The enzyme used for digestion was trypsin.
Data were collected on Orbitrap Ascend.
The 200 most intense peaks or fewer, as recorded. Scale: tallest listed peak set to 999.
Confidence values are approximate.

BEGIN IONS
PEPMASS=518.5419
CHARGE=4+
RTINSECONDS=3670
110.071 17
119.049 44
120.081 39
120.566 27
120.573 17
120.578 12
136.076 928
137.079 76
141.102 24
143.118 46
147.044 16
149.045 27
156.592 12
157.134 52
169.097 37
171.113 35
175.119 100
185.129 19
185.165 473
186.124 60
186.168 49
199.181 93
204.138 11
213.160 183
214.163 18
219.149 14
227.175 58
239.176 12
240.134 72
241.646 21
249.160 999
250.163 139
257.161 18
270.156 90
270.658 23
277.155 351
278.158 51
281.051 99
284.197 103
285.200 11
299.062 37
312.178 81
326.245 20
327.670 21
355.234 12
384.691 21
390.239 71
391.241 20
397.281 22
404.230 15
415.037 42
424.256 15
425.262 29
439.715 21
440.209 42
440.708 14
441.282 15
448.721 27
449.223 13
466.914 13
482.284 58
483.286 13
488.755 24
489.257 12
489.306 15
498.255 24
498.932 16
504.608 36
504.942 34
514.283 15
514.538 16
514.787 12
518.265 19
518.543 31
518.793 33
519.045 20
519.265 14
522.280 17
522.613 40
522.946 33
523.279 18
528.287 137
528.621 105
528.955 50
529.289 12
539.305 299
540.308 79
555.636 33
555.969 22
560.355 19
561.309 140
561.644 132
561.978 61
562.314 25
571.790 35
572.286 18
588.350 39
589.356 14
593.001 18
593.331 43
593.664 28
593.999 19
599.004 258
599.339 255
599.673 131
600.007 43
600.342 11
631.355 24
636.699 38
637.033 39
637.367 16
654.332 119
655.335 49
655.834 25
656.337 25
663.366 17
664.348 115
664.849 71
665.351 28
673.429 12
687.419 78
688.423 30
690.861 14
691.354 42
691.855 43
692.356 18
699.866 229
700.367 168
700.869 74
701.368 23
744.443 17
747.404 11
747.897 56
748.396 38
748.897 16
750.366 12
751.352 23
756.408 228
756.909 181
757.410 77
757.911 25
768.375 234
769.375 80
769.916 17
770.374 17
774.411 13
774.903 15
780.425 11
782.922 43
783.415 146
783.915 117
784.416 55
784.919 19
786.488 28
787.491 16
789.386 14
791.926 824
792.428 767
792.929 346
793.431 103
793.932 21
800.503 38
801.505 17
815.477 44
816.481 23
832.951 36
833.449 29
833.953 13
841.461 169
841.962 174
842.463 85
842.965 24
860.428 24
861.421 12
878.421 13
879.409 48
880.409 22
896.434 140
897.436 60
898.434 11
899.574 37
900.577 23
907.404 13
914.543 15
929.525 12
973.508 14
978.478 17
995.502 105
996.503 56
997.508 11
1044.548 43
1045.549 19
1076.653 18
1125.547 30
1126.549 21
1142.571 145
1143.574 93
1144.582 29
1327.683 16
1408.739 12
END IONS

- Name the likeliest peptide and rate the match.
  YLLVALAK[Carbamidomethyl]FVQNDGGLHR - fairly high, 90%

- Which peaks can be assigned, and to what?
  immonium H: 110.071
immonium F: 120.081
immonium Y: 136.076
immonium Y 13C: 137.079
VA-28 internal: 143.118
y2^2: 156.592
AL-28 internal: 157.134
VA internal: 171.113
y1: 175.119
AL internal: 185.129
LV-28 internal: 185.165
LV-28 internal 13C: 186.168
LL-28 internal: 199.181
LV internal: 213.160
LV internal 13C: 214.163
LL internal: 227.175
y4^2: 241.646
a2: 249.160
a2 13C: 250.163
AK[Carbamidomethyl] internal: 257.161
y5^2: 270.156
y5^2 13C: 270.658
b2: 277.155
b2 13C: 278.158
LVA internal: 284.197
LVA internal 13C: 285.200
y2: 312.178
LLV internal: 326.245
y6^2: 327.670
VALA internal: 355.234
y7^2: 384.691
b3: 390.239
b3 13C: 391.241
LLVA internal: 397.281
AK[Carbamidomethyl]F internal: 404.230
y3: 425.262
y8-18^2: 439.715
y8-17^2: 440.209
y8-17^2 13C: 440.708
ALAK[Carbamidomethyl] internal: 441.282
y8^2: 448.721
y8^2 13C: 449.223
y12^3: 466.914
y4: 482.284
y4 13C: 483.286
b4: 489.306
y9^2: 498.255
y13^3: 504.608
y13^3 13C: 504.942
precursor-17^4: 514.283
precursor-17^4 13C: 514.538
precursor-17^4 13C2: 514.787
precursor^4: 518.543
precursor^4 13C: 518.793
precursor^4 13C2: 519.045
y5-17: 522.280
y14^3: 528.287
y14^3 13C: 528.621
y14^3 13C2: 528.955
y14^3 13C3: 529.289
y5: 539.305
y5 13C: 540.308
y15^3: 561.309
y15^3 13C: 561.644
y15^3 13C2: 561.978
y15^3 13C3: 562.314
y10^2: 571.790
y10^2 13C: 572.286
y16^3: 599.004
y16^3 13C: 599.339
y16^3 13C2: 599.673
y16^3 13C3: 600.007
y17^3: 636.699
y17^3 13C: 637.033
y17^3 13C2: 637.367
y6: 654.332
y6 13C: 655.335
y6 13C2: 656.337
y11^2: 664.348
y11^2 13C: 664.849
y11^2 13C2: 665.351
b6: 673.429
y12-18^2: 690.861
y12-17^2: 691.354
y12-17^2 13C: 691.855
y12-17^2 13C2: 692.356
y12^2: 699.866
y12^2 13C: 700.367
y12^2 13C2: 700.869
y12^2 13C3: 701.368
y13-18^2: 747.404
y13-17^2: 747.897
y13-17^2 13C: 748.396
y13-17^2 13C2: 748.897
y7-18: 750.366
y7-17: 751.352
y13^2: 756.408
y13^2 13C: 756.909
y13^2 13C2: 757.410
y13^2 13C3: 757.911
y7: 768.375
y7 13C: 769.375
y7 13C2: 770.374
y14-18^2: 782.922
y14-17^2: 783.415
y14-17^2 13C: 783.915
y14-17^2 13C2: 784.416
y14-17^2 13C3: 784.919
y14^2: 791.926
y14^2 13C: 792.428
y14^2 13C2: 792.929
y14^2 13C3: 793.431
y15-17^2: 832.951
y15-17^2 13C: 833.449
y15-17^2 13C2: 833.953
y15^2: 841.461
y15^2 13C: 841.962
y15^2 13C2: 842.463
y15^2 13C3: 842.965
y8-18: 878.421
y8-17: 879.409
y8-17 13C: 880.409
y8: 896.434
y8 13C: 897.436
y8 13C2: 898.434
y9-17: 978.478
y9: 995.502
y9 13C: 996.503
y9 13C2: 997.508
b9: 1076.653
y10-17: 1125.547
y10-17 13C: 1126.549
y10: 1142.571
y10 13C: 1143.574
y10 13C2: 1144.582
y11: 1327.683

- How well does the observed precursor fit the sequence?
  That is an error of +0.5 ppm, since the calculated m/z is 518.5416.

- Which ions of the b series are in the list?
  b2, b3, b4, b6 and b9.

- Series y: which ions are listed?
  y1, y2, y3, y4, y5, y6, y7, y8, y9, y10, y11, y12, y13, y14, y15, y16 and y17.

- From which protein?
  Condensin complex subunit 1 (dpy-28, Q9U2M1), residues 1337 to 1354.